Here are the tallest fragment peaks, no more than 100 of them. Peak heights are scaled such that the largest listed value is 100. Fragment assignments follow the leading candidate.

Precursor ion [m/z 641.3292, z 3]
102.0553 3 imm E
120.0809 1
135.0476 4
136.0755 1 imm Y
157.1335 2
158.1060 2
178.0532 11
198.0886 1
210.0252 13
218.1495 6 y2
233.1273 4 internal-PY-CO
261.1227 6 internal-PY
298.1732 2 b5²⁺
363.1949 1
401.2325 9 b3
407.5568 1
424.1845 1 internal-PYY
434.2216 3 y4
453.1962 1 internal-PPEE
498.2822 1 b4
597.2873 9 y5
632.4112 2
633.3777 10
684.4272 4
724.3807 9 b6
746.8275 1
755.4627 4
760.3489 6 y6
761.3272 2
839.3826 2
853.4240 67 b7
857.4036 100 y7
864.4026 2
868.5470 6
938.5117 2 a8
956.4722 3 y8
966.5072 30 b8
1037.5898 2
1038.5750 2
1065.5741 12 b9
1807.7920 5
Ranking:
1. RMLPPEELVPYYTDAK, almost certain, 99%
Modified residues: none | Formula: C88H136N20O26S | Calculated monoisotopic mass: 1920.9655 Da | Error: +0.1 ppm | Matched intensity: 78% | Bond coverage: 11 of 15 | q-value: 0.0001 | Taxon: Homo sapiens | Observed mass: 1920.966 Da | Order not fixed by the main ion series: R1-L3, T13-D14, A15-K16

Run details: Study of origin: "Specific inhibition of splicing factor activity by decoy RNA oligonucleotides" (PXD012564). The sample was prepared from Homo sapiens. Sample details: strain: HEK293; material: nuclear extract; extract: biotinylated RNA oligonucleotide pull-down. Digestion was done with trypsin. For these measurements the instrument was Q Exactive. The peak lists were processed by MaxQuant, which moves fragments of known charge to their 1+ m/z.